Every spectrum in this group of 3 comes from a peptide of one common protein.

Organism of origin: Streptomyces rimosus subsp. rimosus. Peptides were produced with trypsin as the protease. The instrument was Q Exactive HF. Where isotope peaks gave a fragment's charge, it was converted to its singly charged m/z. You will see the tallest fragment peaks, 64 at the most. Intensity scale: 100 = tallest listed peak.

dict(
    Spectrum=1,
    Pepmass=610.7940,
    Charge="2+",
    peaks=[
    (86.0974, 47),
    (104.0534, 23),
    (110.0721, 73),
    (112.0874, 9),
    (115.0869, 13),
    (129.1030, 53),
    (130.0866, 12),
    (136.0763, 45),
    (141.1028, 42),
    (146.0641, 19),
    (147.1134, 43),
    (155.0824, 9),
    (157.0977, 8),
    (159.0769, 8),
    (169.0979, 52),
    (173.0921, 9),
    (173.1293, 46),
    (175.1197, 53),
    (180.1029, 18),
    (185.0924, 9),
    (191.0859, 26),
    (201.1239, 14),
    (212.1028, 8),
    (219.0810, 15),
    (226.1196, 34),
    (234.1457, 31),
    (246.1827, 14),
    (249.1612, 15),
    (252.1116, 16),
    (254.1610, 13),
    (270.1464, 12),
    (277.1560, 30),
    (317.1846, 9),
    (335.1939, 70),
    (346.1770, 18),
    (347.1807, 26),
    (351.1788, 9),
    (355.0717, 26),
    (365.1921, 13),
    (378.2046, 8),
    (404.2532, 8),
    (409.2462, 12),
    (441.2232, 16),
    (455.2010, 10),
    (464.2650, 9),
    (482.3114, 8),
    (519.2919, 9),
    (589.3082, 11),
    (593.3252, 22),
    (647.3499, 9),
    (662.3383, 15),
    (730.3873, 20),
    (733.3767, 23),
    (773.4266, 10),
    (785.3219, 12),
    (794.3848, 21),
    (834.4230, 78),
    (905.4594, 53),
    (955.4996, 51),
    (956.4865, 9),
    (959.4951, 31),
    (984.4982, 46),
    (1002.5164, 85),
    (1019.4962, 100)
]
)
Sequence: MSPATAEETGVK
Confidence: almost certain
Annotated peaks:
104.0534	immonium M
129.1030	y1-H2O+
130.0866	y1-NH3+
147.1134	y1+
191.0859	a2+
219.0810	b2+
246.1827	y2+
270.1464	PAT internal
404.2532	y4+
662.3383	y6+
733.3767	y7+
834.4230	y8+
905.4594	y9+
984.4982	y10-H2O+
1002.5164	y10+

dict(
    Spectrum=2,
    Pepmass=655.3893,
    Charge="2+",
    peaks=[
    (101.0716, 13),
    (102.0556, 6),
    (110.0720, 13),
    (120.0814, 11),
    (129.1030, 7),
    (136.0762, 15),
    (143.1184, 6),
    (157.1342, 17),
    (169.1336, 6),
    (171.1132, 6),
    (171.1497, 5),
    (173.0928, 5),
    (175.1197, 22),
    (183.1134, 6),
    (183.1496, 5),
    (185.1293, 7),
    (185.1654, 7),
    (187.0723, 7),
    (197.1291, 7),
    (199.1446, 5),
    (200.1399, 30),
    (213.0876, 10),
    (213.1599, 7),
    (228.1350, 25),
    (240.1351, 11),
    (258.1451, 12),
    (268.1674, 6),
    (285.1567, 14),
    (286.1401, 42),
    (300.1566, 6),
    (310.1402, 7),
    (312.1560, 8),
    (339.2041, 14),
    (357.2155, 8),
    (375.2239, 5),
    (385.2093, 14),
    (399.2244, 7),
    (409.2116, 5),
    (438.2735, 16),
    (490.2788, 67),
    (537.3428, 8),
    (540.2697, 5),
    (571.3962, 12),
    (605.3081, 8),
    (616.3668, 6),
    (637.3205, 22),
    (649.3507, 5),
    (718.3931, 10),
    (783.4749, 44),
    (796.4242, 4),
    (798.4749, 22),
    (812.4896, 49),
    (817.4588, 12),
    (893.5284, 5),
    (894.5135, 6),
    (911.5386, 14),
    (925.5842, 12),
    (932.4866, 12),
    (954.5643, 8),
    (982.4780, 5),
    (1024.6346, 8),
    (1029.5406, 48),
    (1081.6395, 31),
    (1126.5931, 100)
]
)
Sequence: ADVVLPVAAVVEK
Confidence: almost certain
Annotated peaks:
102.0556	immonium E
129.1030	y1-H2O+
187.0723	b2+
258.1451	a3+
286.1401	b3+
357.2155	y3-H2O+
375.2239	y3+
385.2093	b4+
616.3668	y6+
812.4896	y8+
1024.6346	y10+

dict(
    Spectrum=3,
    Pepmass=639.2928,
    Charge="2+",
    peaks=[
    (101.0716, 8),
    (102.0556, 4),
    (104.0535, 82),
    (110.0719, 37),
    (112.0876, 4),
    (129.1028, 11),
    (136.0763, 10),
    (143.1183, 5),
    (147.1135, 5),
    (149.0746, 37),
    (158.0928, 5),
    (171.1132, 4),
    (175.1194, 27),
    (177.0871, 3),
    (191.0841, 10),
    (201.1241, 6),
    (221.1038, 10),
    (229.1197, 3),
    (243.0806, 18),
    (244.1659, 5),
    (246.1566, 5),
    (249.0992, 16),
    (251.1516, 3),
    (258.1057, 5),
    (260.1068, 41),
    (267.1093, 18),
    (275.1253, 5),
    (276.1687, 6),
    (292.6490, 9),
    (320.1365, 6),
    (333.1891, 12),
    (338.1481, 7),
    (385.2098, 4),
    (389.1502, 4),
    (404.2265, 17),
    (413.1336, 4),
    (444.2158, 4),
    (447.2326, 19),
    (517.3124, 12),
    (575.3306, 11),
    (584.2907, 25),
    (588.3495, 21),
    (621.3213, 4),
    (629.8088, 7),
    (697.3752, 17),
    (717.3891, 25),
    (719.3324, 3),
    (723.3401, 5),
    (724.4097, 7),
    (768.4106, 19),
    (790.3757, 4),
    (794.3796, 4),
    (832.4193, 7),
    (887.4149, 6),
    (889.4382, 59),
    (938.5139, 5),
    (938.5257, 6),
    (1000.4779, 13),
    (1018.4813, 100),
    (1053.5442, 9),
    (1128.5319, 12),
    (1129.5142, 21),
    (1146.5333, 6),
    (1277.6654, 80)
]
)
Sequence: MQEGDEALAGTR
Confidence: almost certain
Annotated peaks:
101.0716	immonium Q
102.0556	immonium E
104.0535	immonium M
112.0876	immonium R-NH3
158.0928	y1-NH3+
175.1194	y1+
243.0806	b2-NH3+
260.1068	b2+
276.1687	y2+
333.1891	y3+
385.2098	EALA internal
389.1502	b3+
404.2265	y4+
517.3124	y5+
588.3495	y6+
717.3891	y7+
832.4193	y8+
889.4382	y9+
1000.4779	y10-H2O+
1018.4813	y10+
1128.5319	y11-H2O+
1129.5142	y11-NH3+
1146.5333	y11+

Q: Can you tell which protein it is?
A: NADH-quinone oxidoreductase (nqo5, A0ABY3Z3B9).

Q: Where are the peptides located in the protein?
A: ADVVLPVAAVVEK (643-655), MQEGDEALAGTR (756-767), MSPATAEETGVK (774-785).

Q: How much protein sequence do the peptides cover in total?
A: 4% (37 of 854 residues).